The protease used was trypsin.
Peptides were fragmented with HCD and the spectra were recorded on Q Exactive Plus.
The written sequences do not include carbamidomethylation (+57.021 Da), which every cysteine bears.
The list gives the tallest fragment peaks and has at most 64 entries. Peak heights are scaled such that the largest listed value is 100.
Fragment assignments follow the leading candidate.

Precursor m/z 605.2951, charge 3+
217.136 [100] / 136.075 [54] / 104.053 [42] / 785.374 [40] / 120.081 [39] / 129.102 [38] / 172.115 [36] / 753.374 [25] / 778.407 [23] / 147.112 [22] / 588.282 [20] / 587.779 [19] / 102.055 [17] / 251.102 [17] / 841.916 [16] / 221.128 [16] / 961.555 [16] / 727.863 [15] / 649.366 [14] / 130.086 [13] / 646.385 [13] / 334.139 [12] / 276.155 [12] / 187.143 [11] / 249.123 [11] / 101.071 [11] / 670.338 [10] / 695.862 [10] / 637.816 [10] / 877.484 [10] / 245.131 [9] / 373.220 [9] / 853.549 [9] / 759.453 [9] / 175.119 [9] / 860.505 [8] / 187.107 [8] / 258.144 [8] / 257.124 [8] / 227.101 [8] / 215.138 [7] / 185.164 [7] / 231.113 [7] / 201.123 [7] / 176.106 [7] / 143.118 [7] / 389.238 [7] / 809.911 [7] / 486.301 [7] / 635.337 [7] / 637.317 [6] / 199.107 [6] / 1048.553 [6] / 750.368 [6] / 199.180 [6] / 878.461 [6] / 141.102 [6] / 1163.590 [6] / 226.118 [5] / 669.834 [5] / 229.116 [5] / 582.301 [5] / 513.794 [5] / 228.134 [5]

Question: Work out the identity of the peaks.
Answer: 147.112 y1, 276.155 y2, 389.238 y3, 635.337 y5, 750.368 y6, 878.461 y7, 1163.590 y10, 582.301 y10(2+), 727.863 y12(2+), 785.374 y13(2+), 841.916 y14(2+), 245.131 b2, 129.102 y1-H2O, 130.086 y1-NH3, 258.144 y2-H2O, 637.317 y11-H2O(2+), 637.816 y11-NH3(2+), 695.862 y12-CH4SO(2+), 753.374 y13-CH4SO(2+), 809.911 y14-CH4SO(2+), 217.136 a2, 201.123 internal-ID-CO, 229.116 internal-ID, 101.071 immonium Q, 102.055 immonium E, 104.053 immonium M, 136.075 immonium Y

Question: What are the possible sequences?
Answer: MIDYQDGLKDM[Oxidation]VLEK - almost certain
Another precursor seems to contribute: GEFVEYIPTR, charge 2, m/z 605.81; its peaks: 175.119 y1, 334.139 b3, 373.220 y3, 486.301 y4, 649.366 y5, 778.407 y6